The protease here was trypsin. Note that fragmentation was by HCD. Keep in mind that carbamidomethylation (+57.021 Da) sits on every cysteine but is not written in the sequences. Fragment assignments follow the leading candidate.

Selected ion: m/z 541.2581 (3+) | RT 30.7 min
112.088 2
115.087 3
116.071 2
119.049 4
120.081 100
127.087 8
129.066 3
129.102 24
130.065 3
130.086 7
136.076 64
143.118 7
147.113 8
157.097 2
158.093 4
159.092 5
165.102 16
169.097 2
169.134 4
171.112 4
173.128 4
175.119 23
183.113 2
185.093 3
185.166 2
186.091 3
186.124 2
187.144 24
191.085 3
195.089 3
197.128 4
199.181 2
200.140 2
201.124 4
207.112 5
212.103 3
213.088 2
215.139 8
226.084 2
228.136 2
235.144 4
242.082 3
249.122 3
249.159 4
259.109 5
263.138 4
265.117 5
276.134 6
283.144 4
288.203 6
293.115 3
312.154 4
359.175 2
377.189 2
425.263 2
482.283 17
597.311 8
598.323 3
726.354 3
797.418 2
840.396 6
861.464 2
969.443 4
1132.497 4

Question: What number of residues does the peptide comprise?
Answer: Its length is 13 residues.

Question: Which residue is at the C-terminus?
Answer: Arginine (R)

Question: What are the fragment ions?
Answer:
| m/z | ion |
|---|---|
| 175.119 | y1 |
| 288.203 | y2 |
| 425.263 | y3 |
| 482.283 | y4 |
| 597.311 | y5 |
| 726.354 | y6 |
| 840.396 | y7 |
| 969.443 | y8 |
| 1132.497 | y9 |
| 276.134 | b2 |
| 158.093 | y1-NH3 |
| 259.109 | b2-NH3 |
| 359.175 | b3-H2O |
| 187.144 | TL-CO internal |
| 195.089 | GH internal |
| 197.128 | TL-H2O internal |
| 215.139 | TL internal |
| 265.117 | YE-CO internal |
| 293.115 | YE internal |
| 112.088 | R-NH3 immonium |
| 120.081 | F immonium |
| 136.076 | Y immonium |

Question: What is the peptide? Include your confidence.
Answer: FQTLYENEN(deam)GHIR
ID confidence: 0.99

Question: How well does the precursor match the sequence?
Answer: The mass error is -0.5 ppm, as the calculated m/z is 541.2584.

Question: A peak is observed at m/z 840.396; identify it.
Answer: Ion y7 is the peak at m/z 840.396: the last 7 residues (NENGHIR), charge 1+.

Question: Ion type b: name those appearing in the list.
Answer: b2.

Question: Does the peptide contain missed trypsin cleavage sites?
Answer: No missed sites.